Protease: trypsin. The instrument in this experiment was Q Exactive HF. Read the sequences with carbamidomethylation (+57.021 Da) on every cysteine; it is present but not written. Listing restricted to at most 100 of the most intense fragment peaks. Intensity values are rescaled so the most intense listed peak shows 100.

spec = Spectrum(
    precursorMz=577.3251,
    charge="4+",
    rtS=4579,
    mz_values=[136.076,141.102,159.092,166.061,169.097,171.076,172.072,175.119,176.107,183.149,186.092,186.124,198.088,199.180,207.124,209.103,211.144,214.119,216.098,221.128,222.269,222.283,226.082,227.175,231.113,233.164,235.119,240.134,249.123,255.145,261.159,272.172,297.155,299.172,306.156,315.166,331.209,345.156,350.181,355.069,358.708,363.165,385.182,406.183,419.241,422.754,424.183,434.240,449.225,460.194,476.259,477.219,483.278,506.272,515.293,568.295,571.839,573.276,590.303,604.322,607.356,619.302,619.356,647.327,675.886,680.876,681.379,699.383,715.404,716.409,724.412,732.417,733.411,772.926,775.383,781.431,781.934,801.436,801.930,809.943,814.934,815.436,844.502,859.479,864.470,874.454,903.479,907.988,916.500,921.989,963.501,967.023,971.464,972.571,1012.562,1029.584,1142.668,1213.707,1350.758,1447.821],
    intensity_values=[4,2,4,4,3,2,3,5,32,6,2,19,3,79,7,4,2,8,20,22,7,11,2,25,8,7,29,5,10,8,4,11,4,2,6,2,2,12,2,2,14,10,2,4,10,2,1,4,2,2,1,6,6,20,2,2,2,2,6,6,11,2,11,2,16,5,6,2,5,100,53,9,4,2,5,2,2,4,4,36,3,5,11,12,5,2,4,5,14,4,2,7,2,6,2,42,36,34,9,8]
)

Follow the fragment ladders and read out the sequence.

At charge 4+, a precursor m/z of 577.3251 gives a neutral mass of 2305.271 Da.

Here is the y series, read from the C-terminus and starting from water plus a proton (19.018):
y1 175.119: +156.101 = R
y2 272.172: +97.053 = P
y3 419.241: +147.069 = F
y4 506.272: +87.031 = S
y5 619.356: +113.084 = L/I
y6 716.409: +97.053 = P
y7 844.502: +128.093 = K
y8 972.571: +128.069 = Q
y9 1029.584: +57.013 = G
y10 1142.668: +113.084 = L/I
y11 1213.707: +71.039 = A
y12 1350.758: +137.051 = H
y13 1447.821: +97.063 = P
What remains between the final y ion and the whole peptide (MH+)? 858.46 = an unassigned stretch

Sequence with mass gaps: (858.46 Da)PHALGQKPLSFPR. L stands for leucine or isoleucine, which have the same mass.

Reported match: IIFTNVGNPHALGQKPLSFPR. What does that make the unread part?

IIFTNVGN accounts for the 858.46 gap (calc. 858.460).
Total: 2305.270 Da calculated, 2305.271 Da from the precursor.

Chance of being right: 99%
Peak labels: 175.119 [y1]; 272.172 [y2]; 419.241 [y3]; 506.272 [y4]; 619.356 [y5]; 716.409 [y6]; 358.708 [y6++]; 844.502 [y7]; 422.754 [y7++]; 972.571 [y8]; 1029.584 [y9]; 515.293 [y9++]; 1142.668 [y10]; 571.839 [y10++]; 1213.707 [y11]; 607.356 [y11++]; 1350.758 [y12]; 675.886 [y12++]; 1447.821 [y13]; 724.412 [y13++]; 483.278 [y13+++]; 781.431 [y14++]; 809.943 [y15++]; 916.500 [y17++]; 967.023 [y18++]; 227.175 [b2]; 255.145 [y2-NH3]; 699.383 [y6-NH3]; 1012.562 [y9-NH3]; 715.404 [y13-H2O++]; 772.926 [y14-NH3++]; 801.436 [y15-NH3++]; 907.988 [y17-NH3++]; 199.180 [a2]; 172.072 [internal GN]; 183.149 [internal PL-CO]; 186.124 [internal NV-CO]; 198.088 [internal TN-H2O]; 207.124 [internal PH-CO]; 209.103 [internal HA]; 211.144 [internal PL]; 214.119 [internal NV]; 216.098 [internal TN]; 221.128 [internal FT-CO]; 231.113 [internal FT-H2O]; 233.164 [internal IF-CO]; 235.119 [internal PH]; 249.123 [internal FT]; 261.159 [internal IF]; 297.155 [internal TNV-H2O]; 299.172 [internal LGQ]; 306.156 [internal PHA]; 315.166 [internal TNV]; 345.156 [internal FTN-H2O]; 363.165 [internal FTN]; 385.182 [internal NVGN]; 406.183 [internal GNPH]; 476.259 [internal PHALG]; 604.322 [internal PHALGQ]; 781.934 [y14++ iso1]